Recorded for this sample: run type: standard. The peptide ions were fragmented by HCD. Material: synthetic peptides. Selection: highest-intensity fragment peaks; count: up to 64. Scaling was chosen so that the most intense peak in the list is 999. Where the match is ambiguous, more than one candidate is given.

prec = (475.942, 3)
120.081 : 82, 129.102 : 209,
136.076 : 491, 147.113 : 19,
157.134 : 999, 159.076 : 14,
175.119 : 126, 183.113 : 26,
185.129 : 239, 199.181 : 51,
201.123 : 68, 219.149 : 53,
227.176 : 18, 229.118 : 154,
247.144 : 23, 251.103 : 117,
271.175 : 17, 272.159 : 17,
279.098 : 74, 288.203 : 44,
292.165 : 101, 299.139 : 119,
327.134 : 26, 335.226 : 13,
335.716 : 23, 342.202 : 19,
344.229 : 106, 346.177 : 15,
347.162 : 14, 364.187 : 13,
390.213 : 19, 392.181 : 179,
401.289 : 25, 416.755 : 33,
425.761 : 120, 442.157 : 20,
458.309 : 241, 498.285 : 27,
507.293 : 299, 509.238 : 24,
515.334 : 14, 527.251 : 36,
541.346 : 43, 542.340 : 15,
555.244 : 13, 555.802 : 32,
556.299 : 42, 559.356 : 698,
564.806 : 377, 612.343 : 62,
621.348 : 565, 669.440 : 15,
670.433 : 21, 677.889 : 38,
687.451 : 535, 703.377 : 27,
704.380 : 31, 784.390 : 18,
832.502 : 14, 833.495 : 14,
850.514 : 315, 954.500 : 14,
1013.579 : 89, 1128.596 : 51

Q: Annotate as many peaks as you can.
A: 175.119 -> y1, 288.203 -> y2, 401.289 -> y3, 458.309 -> y4, 559.356 -> y5, 687.451 -> y6, 344.229 -> y6²⁺, 850.514 -> y7, 425.761 -> y7²⁺, 1013.579 -> y8, 507.293 -> y8²⁺, 1128.596 -> y9, 564.806 -> y9²⁺, 621.348 -> y10²⁺, 677.889 -> y11²⁺, 185.129 -> b2, 271.175 -> y2-NH3, 541.346 -> y5-H2O, 669.440 -> y6-H2O, 335.226 -> y6-H2O²⁺, 335.716 -> y6-NH3²⁺, 832.502 -> y7-H2O, 833.495 -> y7-NH3, 416.755 -> y7-H2O²⁺, 498.285 -> y8-H2O²⁺, 555.802 -> y9-H2O²⁺, 556.299 -> y9-NH3²⁺, 612.343 -> y10-H2O²⁺, 157.134 -> a2, 159.076 -> internal TG, 199.181 -> internal IL-CO, 201.123 -> internal LD-CO, 227.176 -> internal IL, 229.118 -> internal LD, 251.103 -> internal DY-CO, 272.159 -> internal TGI, 279.098 -> internal DY, 292.165 -> internal YK, 299.139 -> internal YY-CO, 327.134 -> internal YY, 342.202 -> internal ILD, 392.181 -> internal LDY, 555.244 -> internal LDYY, 136.076 -> imm. Y

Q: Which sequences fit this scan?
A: AILDYYKTGIIR
Certainty: very strong, 99%

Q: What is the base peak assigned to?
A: Ion a2 is the peak at m/z 157.134: the first 2 residues (AI), charge 1+, minus CO.

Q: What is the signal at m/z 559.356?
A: Assignment for m/z 559.356: y5, i.e. the last 5 residues (TGIIR), charge 1+.

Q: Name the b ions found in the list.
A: b2.

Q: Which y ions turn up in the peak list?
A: y1, y2, y3, y4, y5, y6, y7, y8, y9, y10 and y11.